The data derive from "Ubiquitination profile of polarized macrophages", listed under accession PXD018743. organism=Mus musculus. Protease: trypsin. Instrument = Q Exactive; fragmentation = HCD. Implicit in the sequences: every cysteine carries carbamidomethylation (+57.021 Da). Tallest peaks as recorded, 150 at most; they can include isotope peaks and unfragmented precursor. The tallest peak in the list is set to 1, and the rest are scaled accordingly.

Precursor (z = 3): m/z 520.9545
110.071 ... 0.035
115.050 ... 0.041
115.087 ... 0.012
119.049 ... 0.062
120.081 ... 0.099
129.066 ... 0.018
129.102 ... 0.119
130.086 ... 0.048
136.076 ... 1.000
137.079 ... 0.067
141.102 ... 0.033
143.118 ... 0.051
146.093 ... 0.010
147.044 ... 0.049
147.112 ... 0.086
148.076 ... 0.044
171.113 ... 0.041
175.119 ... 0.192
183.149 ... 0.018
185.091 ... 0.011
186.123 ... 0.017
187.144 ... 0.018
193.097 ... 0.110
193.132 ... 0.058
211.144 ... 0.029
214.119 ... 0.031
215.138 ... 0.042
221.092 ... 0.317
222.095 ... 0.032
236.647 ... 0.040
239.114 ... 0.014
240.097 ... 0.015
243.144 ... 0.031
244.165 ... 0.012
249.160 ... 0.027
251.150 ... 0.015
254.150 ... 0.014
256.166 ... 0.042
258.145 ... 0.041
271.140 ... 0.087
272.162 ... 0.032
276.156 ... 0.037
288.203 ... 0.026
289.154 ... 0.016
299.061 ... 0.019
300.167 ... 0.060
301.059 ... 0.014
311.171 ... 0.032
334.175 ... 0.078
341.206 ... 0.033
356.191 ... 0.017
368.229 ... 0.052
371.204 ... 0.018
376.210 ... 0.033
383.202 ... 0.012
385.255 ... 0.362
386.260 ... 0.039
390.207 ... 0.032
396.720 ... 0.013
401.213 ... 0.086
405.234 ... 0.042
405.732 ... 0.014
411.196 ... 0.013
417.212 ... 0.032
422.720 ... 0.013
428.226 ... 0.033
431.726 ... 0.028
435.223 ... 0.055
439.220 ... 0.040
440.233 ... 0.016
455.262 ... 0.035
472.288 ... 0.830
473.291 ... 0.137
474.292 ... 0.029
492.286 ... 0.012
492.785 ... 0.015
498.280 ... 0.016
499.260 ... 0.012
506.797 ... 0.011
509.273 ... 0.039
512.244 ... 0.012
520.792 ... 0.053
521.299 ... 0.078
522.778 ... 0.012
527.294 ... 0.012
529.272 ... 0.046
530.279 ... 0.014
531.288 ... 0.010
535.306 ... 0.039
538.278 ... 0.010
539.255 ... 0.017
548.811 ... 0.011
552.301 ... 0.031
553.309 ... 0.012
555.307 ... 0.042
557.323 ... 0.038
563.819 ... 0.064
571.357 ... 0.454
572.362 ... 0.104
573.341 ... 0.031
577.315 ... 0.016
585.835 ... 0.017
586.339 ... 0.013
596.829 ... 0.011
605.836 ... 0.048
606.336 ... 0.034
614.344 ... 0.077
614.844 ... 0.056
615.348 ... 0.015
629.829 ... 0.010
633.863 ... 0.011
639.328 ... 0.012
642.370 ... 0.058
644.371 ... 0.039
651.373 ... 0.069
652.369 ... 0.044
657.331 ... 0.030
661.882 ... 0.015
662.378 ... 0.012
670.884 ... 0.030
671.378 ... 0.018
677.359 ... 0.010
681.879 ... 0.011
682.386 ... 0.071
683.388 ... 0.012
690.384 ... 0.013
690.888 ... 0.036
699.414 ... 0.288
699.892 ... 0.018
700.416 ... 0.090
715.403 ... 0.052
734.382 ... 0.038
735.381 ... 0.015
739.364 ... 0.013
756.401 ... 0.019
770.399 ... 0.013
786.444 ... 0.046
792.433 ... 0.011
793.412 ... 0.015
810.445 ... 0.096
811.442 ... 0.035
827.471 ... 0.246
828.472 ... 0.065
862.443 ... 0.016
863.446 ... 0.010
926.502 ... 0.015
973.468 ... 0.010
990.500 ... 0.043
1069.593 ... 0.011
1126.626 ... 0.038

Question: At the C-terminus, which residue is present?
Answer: R, that is, arginine.

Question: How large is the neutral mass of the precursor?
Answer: 1559.842 Da, obtained as 3 × (m/z − 1.00728).

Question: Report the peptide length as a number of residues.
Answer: It contains 13 residues.

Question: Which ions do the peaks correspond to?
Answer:
ion	m/z
y1	175.12
y2	288.20
y3	385.26
y3^2	193.13
y4	472.29
y4^2	236.65
y5	571.36
y6	699.41
y7	827.47
y8^2	535.31
y9	1126.63
y9^2	563.82
y10^2	614.34
y11^2	670.88
b2	221.09
b3	334.18
b4	435.22
b6	734.38
b7	862.44
b7^2	431.73
b8	990.50
y3-NH3	368.23
y4-NH3	455.26
y6-NH3	682.39
y6-H2O^2	341.21
y7-NH3	810.45
y7-H2O^2	405.23
y9-NH3^2	555.31
y10-NH3^2	605.84
y11-H2O^2	661.88
y12-H2O^2	690.38
y12-NH3^2	690.89
b4-H2O	417.21
b7-H2O^2	422.72
b8-NH3	973.47
a2	193.10
int GL-CO	143.12
int GL	171.11
int PI-CO	183.15
int SP	185.09
int LT-CO	187.14
int PI	211.14
int LT	215.14
int GLT-H2O	254.15
int GLT	272.16
int GK[+114.0429]	300.17
int QQV	356.19
int K[+114.0429]Q	371.20
int TGK[+114.0429]-H2O	383.20
int TGK[+114.0429]	401.21
int GK[+114.0429]Q	428.23
int K[+114.0429]QQ	499.26
int TGK[+114.0429]Q	529.27
Y immonium	136.08
Y immonium isotope	137.08
b2 isotope	222.10
y3 isotope	386.26
y7-H2O^2 isotope	405.73
y4 isotope	473.29
y4 2nd isotope	474.29
int TGK[+114.0429]Q isotope	530.28
y5 isotope	572.36
y10-NH3^2 isotope	606.34
y10^2 isotope	614.84
y10^2 2nd isotope	615.35
y11-H2O^2 isotope	662.38
y6-NH3 isotope	683.39
y6 isotope	700.42
b6 isotope	735.38
y7-NH3 isotope	811.44
y7 isotope	828.47
b7 isotope	863.45

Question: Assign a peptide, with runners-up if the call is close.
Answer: YGLTGK[+114.0429]QQVSPIR (prob. 99%)

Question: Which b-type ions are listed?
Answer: b2, b3, b4, b6, b7 and b8.

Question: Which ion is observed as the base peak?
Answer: m/z 136.076 = Y immonium; the immonium ion of tyrosine.